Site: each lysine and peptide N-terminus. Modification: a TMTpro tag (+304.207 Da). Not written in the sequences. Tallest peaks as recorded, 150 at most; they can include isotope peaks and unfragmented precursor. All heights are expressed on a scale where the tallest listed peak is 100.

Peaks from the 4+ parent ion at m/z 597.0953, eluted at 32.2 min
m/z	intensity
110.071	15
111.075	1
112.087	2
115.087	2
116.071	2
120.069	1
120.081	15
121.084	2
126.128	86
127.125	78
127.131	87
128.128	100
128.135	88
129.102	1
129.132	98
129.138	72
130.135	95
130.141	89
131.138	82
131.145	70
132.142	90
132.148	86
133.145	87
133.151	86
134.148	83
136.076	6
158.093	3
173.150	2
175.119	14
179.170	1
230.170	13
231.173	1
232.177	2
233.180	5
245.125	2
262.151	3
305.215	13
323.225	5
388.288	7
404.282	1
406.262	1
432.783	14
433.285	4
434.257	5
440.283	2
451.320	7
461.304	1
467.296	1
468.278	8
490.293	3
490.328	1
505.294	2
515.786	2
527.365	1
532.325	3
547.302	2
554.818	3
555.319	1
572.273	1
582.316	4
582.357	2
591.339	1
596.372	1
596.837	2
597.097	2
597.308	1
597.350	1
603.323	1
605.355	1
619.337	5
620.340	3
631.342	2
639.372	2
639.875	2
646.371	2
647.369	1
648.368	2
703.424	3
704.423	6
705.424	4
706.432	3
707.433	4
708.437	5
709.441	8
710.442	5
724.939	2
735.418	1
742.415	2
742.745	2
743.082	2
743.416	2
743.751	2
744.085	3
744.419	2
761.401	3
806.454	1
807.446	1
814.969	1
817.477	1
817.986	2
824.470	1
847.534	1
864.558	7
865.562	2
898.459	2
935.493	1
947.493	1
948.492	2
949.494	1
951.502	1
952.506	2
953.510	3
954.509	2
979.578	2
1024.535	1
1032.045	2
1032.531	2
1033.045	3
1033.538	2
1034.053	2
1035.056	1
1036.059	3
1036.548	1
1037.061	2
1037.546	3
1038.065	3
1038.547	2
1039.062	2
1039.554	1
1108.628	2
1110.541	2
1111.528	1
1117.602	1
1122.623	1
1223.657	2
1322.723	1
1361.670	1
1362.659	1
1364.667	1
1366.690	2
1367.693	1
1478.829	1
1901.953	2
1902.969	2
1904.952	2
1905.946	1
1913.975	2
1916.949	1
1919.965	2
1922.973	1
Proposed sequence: YYKVDEN(+0.98)GKISR
ID confidence: high, 99%
Modifications: deamidation on N7 | Elemental formula: C89[13C]21H176N20[15N]6O31 | Calculated monoisotopic mass: 2384.3521 Da | Error: -0.0 ppm | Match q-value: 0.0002 | Protein: Ubiquitin-ribosomal protein eS31 fusion protein (RPS27A, P62979) | Species: Homo sapiens | Neutral mass: 2384.352 Da
Labelled peaks: [(112.09, "Imm-R-NH3"), (126.13, "reporter ion"), (127.13, "reporter ion"), (127.13, "reporter ion"), (128.13, "reporter ion"), (128.14, "reporter ion"), (129.13, "reporter ion"), (129.14, "reporter ion"), (130.14, "reporter ion"), (130.14, "reporter ion"), (131.14, "reporter ion"), (131.15, "reporter ion"), (132.14, "reporter ion"), (132.15, "reporter ion"), (133.15, "reporter ion"), (133.15, "reporter ion"), (134.15, "reporter ion"), (136.08, "Imm-Y"), (158.09, "y(1)-NH3+"), (175.12, "y(1)+"), (245.13, "y(2)-NH3+"), (262.15, "y(2)+"), (305.22, "cleaved tag"), (432.78, "y(5)++"), (433.29, "y(5)++ 13C"), (440.28, "a(1)+"), (468.28, "b(1)+"), (490.29, "y(6)++"), (532.33, "b(3)++"), (554.82, "y(7)++"), (555.32, "y(7)++ 13C"), (597.10, "p++++"), (597.35, "p++++ 13C"), (603.32, "y(8)-H2O++"), (605.36, "N(+0.98)GK internal"), (631.34, "b(2)+"), (639.37, "b(5)++"), (639.88, "b(5)++ 13C"), (761.40, "b(7)++"), (847.53, "y(5)-NH3+"), (864.56, "y(5)+"), (865.56, "y(5)+ 13C"), (979.58, "y(6)+"), (1108.63, "y(7)+"), (1223.66, "y(8)+"), (1322.72, "y(9)+")]

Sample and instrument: The sample is from Homo sapiens. The sample: strain: LNCaP; material: nuclear lysate. The enzyme used for digestion was trypsin. Instrument: Orbitrap Exploris 480; fragmentation: HCD.